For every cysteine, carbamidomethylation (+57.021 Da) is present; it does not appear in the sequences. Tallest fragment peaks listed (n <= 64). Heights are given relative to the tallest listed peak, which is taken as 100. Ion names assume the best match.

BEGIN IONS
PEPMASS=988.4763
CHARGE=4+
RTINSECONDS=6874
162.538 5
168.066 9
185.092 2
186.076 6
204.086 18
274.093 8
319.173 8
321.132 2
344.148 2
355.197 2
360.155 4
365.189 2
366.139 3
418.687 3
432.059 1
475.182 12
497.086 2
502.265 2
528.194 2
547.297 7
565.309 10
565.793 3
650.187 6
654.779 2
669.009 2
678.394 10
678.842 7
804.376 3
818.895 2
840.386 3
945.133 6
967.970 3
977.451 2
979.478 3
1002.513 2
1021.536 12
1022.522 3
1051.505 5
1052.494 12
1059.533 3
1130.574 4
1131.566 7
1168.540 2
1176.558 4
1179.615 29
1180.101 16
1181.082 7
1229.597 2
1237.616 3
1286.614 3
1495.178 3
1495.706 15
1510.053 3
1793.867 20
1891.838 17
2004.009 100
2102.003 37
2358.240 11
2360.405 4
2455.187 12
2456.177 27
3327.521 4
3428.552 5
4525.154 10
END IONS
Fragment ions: [(185.092, "internal PS"), (319.173, "y3"), (355.197, "internal PSGL"), (360.155, "internal DPF"), (365.189, "b3"), (475.182, "internal DDPF"), (502.265, "b9-H2O(2+)"), (547.297, "b5-H2O"), (565.309, "b5"), (565.793, "y10(2+)"), (678.394, "b6"), (678.842, "y12(2+)"), (804.376, "y7"), (840.386, "b15(2+)"), (977.451, "y26(3+)"), (1002.513, "y18-H3PO4(2+)"), (1021.536, "b9"), (1051.505, "y18(2+)"), (1130.574, "y10"), (1179.615, "y22-H3PO4(2+)"), (1495.706, "b13"), (1793.867, "y32(2+)"), (1891.838, "y16"), (2004.009, "y18-H3PO4"), (2102.003, "y18"), (2358.240, "y22-H3PO4"), (2456.177, "y22")]
Leading candidate: INHTVILDDPFDDPSGLPIPDRS[Phospho]PEPTKEQLDSGR
How sure: 0.90
Alternative assignments: none close
Modified residues: phosphorylation on S23; Formula: C168H265N46O62P; Theoretical neutral mass: 3949.8735 Da; Matched intensity: 65%; Protein match: Peptidyl-prolyl cis-trans isomerase (ppil4, A0A6P6LZ20); Precursor neutral mass: 3949.876 Da; Order taken from the database: I1-H3, T4-V5, L7-D9, P10-D13, P14-S15, G16-L17, P18-I19, P20-S23, P24-E25, P26-K28, E29-D32, S33-R35

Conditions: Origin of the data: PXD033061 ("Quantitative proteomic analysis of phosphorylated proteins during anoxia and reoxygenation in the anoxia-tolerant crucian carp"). The sample is from Carassius carassius. Experimental condition: material: brain; extract: phosphopeptides (TiO2 enrichment). For digestion, trypsin was used. The instrument in this experiment was Q Exactive.